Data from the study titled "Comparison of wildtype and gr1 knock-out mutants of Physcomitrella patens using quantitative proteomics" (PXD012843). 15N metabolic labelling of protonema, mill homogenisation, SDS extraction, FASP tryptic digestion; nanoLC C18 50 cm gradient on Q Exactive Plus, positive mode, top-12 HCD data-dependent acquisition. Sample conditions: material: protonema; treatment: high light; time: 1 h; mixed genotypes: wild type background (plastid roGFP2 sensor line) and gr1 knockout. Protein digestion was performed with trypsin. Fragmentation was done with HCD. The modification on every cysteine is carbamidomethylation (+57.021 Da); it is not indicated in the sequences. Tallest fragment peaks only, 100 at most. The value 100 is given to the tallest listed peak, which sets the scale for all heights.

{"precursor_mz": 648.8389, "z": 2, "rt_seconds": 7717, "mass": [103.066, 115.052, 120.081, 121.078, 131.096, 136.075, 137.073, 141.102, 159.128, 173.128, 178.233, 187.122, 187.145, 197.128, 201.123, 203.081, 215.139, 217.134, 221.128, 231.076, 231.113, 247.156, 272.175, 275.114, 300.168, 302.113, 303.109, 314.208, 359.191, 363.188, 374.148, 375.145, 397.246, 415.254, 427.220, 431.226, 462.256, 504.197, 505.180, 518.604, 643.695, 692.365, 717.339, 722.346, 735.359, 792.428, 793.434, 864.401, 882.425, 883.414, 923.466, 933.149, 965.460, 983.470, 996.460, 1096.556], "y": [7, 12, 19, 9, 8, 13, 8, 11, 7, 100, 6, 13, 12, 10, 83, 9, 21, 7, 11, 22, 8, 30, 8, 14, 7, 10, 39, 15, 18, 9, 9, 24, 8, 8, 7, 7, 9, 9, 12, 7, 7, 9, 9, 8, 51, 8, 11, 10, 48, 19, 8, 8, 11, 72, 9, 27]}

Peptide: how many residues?
The peptide has 12 residues.

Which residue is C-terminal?
It is lysine (K).

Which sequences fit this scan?
SLITFSGEVDTK
Estimated probability: 99%

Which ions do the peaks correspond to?
y3 363.188
y4 462.256
y7 735.359
y8 882.425
y9 983.470
y10 1096.556
b2 201.123
b3 314.208
b4 415.254
y7-H2O 717.339
y9-H2O 965.460
b4-H2O 397.246
a2 173.128
int(IT-CO) 187.145
int(IT-H2O) 197.128
int(IT) 215.139
imm(F) 120.081

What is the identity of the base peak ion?
The peak at m/z 173.128 is a2: the first 2 residues (SL), charge 1+, minus CO.

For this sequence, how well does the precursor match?
Compared with the calculated m/z (648.8377), the error amounts to +1.8 ppm.

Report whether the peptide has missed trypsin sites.
None present.

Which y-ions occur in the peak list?
y3, y4, y7, y8, y9 and y10.